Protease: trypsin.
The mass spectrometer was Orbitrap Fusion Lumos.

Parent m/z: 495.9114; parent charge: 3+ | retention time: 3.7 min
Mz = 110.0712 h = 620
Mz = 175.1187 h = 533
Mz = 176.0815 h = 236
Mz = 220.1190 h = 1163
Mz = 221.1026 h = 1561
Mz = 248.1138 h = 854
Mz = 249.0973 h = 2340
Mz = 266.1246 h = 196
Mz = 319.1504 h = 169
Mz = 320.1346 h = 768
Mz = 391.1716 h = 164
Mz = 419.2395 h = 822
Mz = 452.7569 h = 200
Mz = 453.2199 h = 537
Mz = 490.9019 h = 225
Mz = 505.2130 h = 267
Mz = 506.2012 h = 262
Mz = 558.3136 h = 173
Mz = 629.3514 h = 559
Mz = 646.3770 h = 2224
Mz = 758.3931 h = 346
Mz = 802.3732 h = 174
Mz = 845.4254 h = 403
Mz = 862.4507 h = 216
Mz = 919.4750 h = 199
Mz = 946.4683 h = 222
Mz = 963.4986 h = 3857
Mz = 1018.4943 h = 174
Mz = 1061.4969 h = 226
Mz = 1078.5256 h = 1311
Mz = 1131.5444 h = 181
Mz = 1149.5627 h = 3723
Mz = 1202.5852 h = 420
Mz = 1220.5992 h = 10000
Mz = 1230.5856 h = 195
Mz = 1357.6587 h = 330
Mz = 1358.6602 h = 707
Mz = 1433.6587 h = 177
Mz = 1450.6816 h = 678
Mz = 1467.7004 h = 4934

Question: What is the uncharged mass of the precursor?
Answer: Using (m/z − 1.00728) × 3, the mass is 1484.712 Da.

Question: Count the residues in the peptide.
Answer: 13 residues long.

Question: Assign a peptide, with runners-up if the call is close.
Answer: QHAADTSEARPFR
Confidence in the match: almost certain
Close rivals: none in contention

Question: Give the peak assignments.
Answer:
ion	m/z
H immonium	110.0712
y1	175.1187
b2-H2O	248.1138
b2-NH3	249.0973
b2	266.1246
b3-H2O	319.1504
b3-NH3	320.1346
b4-NH3	391.1716
y3	419.2395
b5-H2O	505.2130
b5-NH3	506.2012
y4-NH3	558.3136
y5-NH3	629.3514
y5	646.3770
y6-NH3	758.3931
y7-NH3	845.4254
y7	862.4507
y8-NH3	946.4683
y8	963.4986
y9-NH3	1061.4969
y9	1078.5256
y10-H2O	1131.5444
y10	1149.5627
y11-H2O	1202.5852
y11	1220.5992
y12	1357.6587

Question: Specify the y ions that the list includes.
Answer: y1, y3, y5, y7, y8, y9, y10, y11 and y12.